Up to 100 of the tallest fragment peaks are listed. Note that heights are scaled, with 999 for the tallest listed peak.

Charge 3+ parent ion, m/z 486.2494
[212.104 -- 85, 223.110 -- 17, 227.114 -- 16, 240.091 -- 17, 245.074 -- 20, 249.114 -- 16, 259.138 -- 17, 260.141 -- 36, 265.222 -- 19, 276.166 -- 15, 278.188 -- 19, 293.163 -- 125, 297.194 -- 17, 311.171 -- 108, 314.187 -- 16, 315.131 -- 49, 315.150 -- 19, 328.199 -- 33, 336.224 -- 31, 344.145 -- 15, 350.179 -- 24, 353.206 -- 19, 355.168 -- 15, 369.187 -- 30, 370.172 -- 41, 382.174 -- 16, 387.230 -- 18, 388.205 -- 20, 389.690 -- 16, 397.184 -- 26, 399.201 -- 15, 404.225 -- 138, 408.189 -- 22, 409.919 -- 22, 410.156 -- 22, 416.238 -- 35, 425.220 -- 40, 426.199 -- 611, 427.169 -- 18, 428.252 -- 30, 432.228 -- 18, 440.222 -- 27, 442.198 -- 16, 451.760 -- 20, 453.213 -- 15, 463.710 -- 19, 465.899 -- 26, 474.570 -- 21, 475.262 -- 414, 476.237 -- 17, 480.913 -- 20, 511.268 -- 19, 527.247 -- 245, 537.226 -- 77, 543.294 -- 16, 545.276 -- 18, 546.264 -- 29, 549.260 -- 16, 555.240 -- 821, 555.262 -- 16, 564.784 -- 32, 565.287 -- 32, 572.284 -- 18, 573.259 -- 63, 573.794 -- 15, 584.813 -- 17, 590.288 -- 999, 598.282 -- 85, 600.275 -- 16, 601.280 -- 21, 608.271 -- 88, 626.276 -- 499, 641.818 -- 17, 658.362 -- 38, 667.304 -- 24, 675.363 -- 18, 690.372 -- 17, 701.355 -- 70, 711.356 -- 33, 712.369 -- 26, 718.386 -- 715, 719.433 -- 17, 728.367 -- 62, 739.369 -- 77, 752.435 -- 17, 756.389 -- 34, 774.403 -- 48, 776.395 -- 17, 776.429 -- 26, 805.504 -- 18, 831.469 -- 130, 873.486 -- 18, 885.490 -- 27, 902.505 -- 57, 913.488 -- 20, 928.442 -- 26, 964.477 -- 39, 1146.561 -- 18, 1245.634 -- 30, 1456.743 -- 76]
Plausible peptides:
#1 QT(-h2o)VDEALKDAQTR: high
Elemental formula: C60H101N19O23
Bonds covered: 11 of 12
Taxon: Escherichia coli
Observed mass: 1455.726 Da
Residues the ladder does not order: Q1-T2
Fragment annotation:
mz,ion
276.166,y2
404.225,y3
475.262,y4
590.288,y5
718.386,y6
831.469,y7
416.238,y7²⁺
902.505,y8
451.760,y8²⁺
1146.561,y10
573.794,y10²⁺
1245.634,y11
212.104,b2
311.171,b3
426.199,b4
555.240,b5
626.276,b6
739.369,b7
641.818,b12²⁺
259.138,y2-NH3
572.284,y5-H2O
573.259,y5-NH3
701.355,y6-NH3
885.490,y8-NH3
564.784,y10-H2O²⁺
293.163,b3-H2O
408.189,b4-H2O
537.226,b5-H2O
608.271,b6-H2O
964.477,b9-H2O
527.247,a5
598.282,a6
1456.743,precursor
315.131,DAQ internal
344.145,VDE internal
428.252,ALKD internal
565.287,y10-H2O²⁺ iso1

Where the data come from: The study covers Saccharomyces cerevisiae and Escherichia coli str. K-12 substr. W3110. Sample conditions: extract: newly synthesised protein eluate (amino acid-blocked streptavidin beads). The protease used was trypsin. Source instrument: Bruker Daltonics timsTOF series.